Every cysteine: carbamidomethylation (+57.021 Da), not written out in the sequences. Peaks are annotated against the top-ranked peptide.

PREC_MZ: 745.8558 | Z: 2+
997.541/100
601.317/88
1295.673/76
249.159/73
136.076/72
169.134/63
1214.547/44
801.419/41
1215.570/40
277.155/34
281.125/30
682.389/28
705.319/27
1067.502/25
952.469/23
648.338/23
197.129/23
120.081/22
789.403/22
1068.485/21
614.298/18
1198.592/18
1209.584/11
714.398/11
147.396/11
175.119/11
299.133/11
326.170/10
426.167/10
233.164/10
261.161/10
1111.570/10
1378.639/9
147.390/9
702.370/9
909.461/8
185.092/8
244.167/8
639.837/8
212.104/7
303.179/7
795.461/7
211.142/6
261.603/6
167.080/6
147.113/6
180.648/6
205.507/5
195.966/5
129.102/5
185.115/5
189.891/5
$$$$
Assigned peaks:
120.081: imm F
129.102: y1-H2O
136.076: imm Y
147.113: y1
249.159: a2
277.155: b2
326.170: int PLD
426.167: int YFD
601.317: y5
702.370: y6
789.403: y7
952.469: y8
1067.502: y9
1214.547: y10
1215.570: b10
ID: IYFDYSTPLDEK
Assignment confidence: 99%
Lower-ranked matches: none in contention
Modifications: none | Elemental formula: C70H99N13O23 | Calculated monoisotopic mass: 1489.6977 Da | Precursor mass error: -0.4 ppm | Intensity explained: 42% | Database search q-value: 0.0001 | Taxon: Trichoplusia ni | Precursor neutral mass: 1489.697 Da | Order taken from the database: I1-Y2, P8-D10

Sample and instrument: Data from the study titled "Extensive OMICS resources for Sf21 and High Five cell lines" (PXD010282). Species listed for the study: Spodoptera frugiperda and Trichoplusia ni. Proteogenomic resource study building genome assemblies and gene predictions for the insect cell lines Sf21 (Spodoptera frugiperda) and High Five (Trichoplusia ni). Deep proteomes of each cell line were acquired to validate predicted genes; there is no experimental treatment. Sample conditions: strain: High Five; material: cells; extract: tryptic peptides, high pH reversed-phase prefractionated; method: MaxQuant Andromeda peak list, HCD FTMS. Digestion enzyme: trypsin. Fragments with a clear isotope pattern were recalculated as singly charged ions.